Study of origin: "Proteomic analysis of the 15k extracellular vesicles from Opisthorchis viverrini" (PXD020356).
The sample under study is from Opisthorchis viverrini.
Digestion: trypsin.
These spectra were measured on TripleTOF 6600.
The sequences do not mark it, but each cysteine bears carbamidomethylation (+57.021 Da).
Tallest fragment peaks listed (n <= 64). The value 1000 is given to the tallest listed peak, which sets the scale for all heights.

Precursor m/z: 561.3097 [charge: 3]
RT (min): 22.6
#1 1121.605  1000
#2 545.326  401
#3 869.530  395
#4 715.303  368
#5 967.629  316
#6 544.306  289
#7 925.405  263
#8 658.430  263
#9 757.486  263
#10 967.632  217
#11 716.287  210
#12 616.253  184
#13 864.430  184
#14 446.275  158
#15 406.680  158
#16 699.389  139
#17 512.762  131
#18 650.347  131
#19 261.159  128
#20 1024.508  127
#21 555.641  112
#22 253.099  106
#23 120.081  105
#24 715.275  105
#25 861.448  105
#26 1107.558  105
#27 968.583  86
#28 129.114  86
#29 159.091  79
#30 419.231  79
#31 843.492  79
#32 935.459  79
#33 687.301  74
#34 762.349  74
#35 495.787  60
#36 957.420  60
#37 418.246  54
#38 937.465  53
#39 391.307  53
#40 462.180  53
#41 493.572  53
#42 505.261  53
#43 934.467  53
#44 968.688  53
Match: HFCGNVPIVLVGNKK
Confidence: 90%
Formula: C76H124N22O19S
Calculated mass: 1680.9134 Da
Error: -3.6 ppm
Explained intensity: 31%
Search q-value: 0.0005
Order not fixed by the main ion series: H1-F2, C3-V6, L10-V11, G12-K15
Annotated peaks: 446.275 (y_4), 658.430 (y_6 +LV), 757.486 (y_7 +V), 967.629 (y_9 +PI), 699.389 (y_13++), 715.303 (b_6), 406.680 (b_7++ +P), 1024.508 (b_9 +IV), 512.762 (b_9++), 687.301 (a_6), 555.641 (parent-NH3+++), 120.081 (imm. F)